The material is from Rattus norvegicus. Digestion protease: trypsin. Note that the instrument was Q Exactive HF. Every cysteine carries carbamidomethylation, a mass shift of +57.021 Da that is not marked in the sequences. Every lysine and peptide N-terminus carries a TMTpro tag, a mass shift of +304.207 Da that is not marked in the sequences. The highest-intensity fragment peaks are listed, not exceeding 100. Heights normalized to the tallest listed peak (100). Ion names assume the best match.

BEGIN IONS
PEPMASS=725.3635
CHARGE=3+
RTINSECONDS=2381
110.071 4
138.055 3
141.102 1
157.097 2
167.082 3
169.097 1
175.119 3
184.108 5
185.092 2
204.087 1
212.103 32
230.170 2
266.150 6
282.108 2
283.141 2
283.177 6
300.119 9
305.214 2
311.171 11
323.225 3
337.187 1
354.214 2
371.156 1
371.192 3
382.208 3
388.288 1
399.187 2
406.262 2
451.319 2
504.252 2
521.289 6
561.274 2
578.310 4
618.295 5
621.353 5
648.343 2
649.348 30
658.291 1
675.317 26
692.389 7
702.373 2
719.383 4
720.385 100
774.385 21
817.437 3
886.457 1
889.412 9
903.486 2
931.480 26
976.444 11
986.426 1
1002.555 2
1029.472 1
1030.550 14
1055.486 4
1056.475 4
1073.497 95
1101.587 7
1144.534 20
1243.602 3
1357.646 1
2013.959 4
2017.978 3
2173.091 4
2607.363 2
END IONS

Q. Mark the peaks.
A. 175.119 = y1 +R, 504.252 = y5, 561.274 = y6 +G, 618.295 = y7 +G, 675.317 = y8 +G, 774.385 = y9 +V, 889.412 = y10 +D, 976.444 = y11 +S, 1073.497 = y12 +P, 1144.534 = y13 +A, 1243.602 = y14 +V, 1357.646 = y15 +N, 406.262 = b1 +T, 521.289 = b2 +D, 578.310 = b3 +G, 649.348 = b4 +A, 720.385 = b5 +A, 817.437 = b6 +P, 931.480 = b7 +N, 1030.550 = b8 +V, 1101.587 = b9 +A, 658.291 = y8-17, 1055.486 = y12-18, 1056.475 = y12-17, 702.373 = b5-18, 621.353 = a4, 692.389 = a5, 903.486 = a7, 1002.555 = a8, 141.102 = int AP-28, 157.097 = int VG, 167.082 = int PS-18, 169.097 = int AP, 184.108 = int PN-28, 185.092 = int PS, 212.103 = int PN, 282.108 = int PSD-18, 283.141 = int APN, 300.119 = int PSD, 311.171 = int PNV, 371.156 = int APSD, 382.208 = int APNV, 399.187 = int PSDV, 305.214 = whole tag

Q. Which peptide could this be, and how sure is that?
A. {"TDGAAPNVAPSDVGGGGGTNR": "99%"}

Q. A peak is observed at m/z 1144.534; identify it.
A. Assignment for m/z 1144.534: y13, i.e. the last 13 residues (APSDVGGGGGTNR), charge 1+.

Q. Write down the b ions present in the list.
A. b1, b2, b3, b4, b5, b6, b7, b8 and b9.

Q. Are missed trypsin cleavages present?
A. None.

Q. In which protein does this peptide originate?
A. Contactin-1 (Cntn1, Q63198), residues 703 to 723.